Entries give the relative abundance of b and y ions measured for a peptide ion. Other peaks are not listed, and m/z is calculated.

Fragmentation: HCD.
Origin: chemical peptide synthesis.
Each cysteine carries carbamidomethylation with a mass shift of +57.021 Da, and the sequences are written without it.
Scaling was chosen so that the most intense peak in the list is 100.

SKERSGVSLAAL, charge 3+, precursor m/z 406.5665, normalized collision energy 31
mz: 132.102, int: 100 [y_1]
mz: 203.139, int: 26 [y_2]
mz: 372.704, int: 6 [b_7++]
mz: 416.220, int: 21 [b_8++]
mz: 472.762, int: 23 [b_9++]
mz: 501.278, int: 7 [b_4]
mz: 508.280, int: 14 [b_10++]
mz: 717.414, int: 5 [y_8]
mz: 744.400, int: 17 [b_7]
mz: 831.432, int: 35 [b_8]
mz: 944.516, int: 26 [b_9]
mz: 1015.553, int: 15 [b_10]

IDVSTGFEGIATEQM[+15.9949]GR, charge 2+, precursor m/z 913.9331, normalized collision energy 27
mz: 229.118, int: 29 [b_2]
mz: 232.140, int: 10 [y_2]
mz: 328.187, int: 21 [b_3]
mz: 415.219, int: 14 [b_4]
mz: 507.234, int: 11 [y_4]
mz: 636.277, int: 10 [y_5]
mz: 706.827, int: 9 [y_13++]
mz: 720.356, int: 15 [b_7]
mz: 737.325, int: 43 [y_6]
mz: 750.343, int: 18 [y_14++]
mz: 799.878, int: 9 [y_15++]
mz: 808.362, int: 100 [y_7]
mz: 849.399, int: 8 [b_8]
mz: 906.420, int: 14 [b_9]
mz: 921.446, int: 17 [y_8]
mz: 978.467, int: 69 [y_9]
mz: 1019.504, int: 9 [b_10]
mz: 1107.510, int: 60 [y_10]
mz: 1254.578, int: 18 [y_11]
mz: 1311.600, int: 58 [y_12]
mz: 1412.647, int: 30 [y_13]
mz: 1499.679, int: 17 [y_14]

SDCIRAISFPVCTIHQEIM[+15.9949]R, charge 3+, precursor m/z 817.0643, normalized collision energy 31
mz: 175.119, int: 3 [y_1]
mz: 415.203, int: 4 [y_6++]
mz: 435.238, int: 1 [y_3]
mz: 471.745, int: 1 [y_7++]
mz: 564.281, int: 2 [y_4]
mz: 574.282, int: 3 [b_10++]
mz: 602.284, int: 2 [y_9++]
mz: 623.816, int: 1 [b_11++]
mz: 632.282, int: 1 [b_5]
mz: 692.340, int: 5 [y_5]
mz: 700.345, int: 4 [y_11++]
mz: 703.319, int: 1 [b_6]
mz: 703.831, int: 1 [b_12++]
mz: 816.403, int: 2 [b_7]
mz: 817.395, int: 100 [y_13++]
mz: 829.398, int: 8 [y_6]
mz: 879.427, int: 2 [b_15++]
mz: 903.435, int: 4 [b_8]
mz: 942.483, int: 2 [y_7]
mz: 943.456, int: 3 [b_16++]
mz: 1007.977, int: 2 [b_17++]
mz: 1043.530, int: 2 [y_8]
mz: 1050.504, int: 13 [b_9]
mz: 1203.561, int: 2 [y_9]
mz: 1246.625, int: 3 [b_11]

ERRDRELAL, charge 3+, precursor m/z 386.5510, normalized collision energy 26
mz: 132.102, int: 100 [y_1]
mz: 203.139, int: 25 [y_2]
mz: 221.630, int: 9 [b_3++]
mz: 279.143, int: 49 [b_4++]
mz: 286.151, int: 2 [b_2]
mz: 316.223, int: 2 [y_3]
mz: 357.194, int: 29 [b_5++]
mz: 421.715, int: 20 [b_6++]
mz: 436.751, int: 10 [y_7++]
mz: 442.252, int: 2 [b_3]
mz: 478.257, int: 23 [b_7++]
mz: 513.776, int: 80 [b_8++]
mz: 557.279, int: 3 [b_4]
mz: 601.367, int: 23 [y_5]
mz: 716.394, int: 6 [y_6]